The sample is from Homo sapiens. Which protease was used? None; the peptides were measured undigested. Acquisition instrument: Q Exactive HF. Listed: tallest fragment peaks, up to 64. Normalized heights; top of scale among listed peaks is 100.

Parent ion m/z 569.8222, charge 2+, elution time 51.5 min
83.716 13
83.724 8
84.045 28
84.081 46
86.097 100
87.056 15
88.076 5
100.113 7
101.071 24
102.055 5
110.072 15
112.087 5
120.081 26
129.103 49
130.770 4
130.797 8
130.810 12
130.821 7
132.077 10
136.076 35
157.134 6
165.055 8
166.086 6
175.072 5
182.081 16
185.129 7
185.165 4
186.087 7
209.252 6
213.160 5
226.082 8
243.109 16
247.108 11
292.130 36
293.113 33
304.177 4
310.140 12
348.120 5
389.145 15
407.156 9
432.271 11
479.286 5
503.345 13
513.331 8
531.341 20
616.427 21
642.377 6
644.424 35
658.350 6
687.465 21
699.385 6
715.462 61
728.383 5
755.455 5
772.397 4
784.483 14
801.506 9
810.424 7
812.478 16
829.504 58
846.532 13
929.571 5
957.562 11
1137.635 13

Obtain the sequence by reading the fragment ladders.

Precursor neutral mass is 1137.630 Da (m/z 569.8222, charge state 2+).

b series, reading in from the N-terminus, initial value a proton (1.007):
b2 304.177: +303.170 = a gap that fits F + R (order open)
b3 432.271: +128.094 = K
b4 531.341: +99.070 = V
b5 644.424: +113.083 = L/I
b6 715.462: +71.038 = A
b7 829.504: +114.042 = N
b8 957.562: +128.058 = Q
The last b ion falls 163.06 short of MH+ minus water, which corresponds to Y

The steps fix [gap 303.170]KVLANQY, where a mass stands for residues that they leave open. Each L may be isoleucine.

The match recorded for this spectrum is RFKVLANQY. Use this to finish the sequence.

Gap 303.170 -> RF (303.170)
The peptide's calculated mass is 1137.629 Da.

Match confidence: confident
Peaks accounted for:
* 84.045 = immonium Q-NH3
* 84.081 = immonium K-NH3
* 86.097 = immonium L/I
* 87.056 = immonium N
* 101.071 = immonium Q
* 112.087 = immonium R-NH3
* 120.081 = immonium F
* 136.076 = immonium Y
* 157.134 = int(LA-CO)
* 182.081 = y1
* 185.129 = int(LA)
* 185.165 = int(VL-CO)
* 186.087 = int(AN)
* 213.160 = int(VL)
* 243.109 = int(NQ)
* 292.130 = y2-H2O
* 293.113 = y2-NH3
* 304.177 = b2
* 310.140 = y2
* 407.156 = y3-NH3
* 432.271 = b3
* 479.286 = b8++
* 503.345 = a4
* 513.331 = b4-H2O
* 531.341 = b4
* 616.427 = a5
* 644.424 = b5
* 687.465 = a6
* 715.462 = b6
* 801.506 = a7
* 812.478 = b7-NH3
* 829.504 = b7
* 929.571 = a8
* 957.562 = b8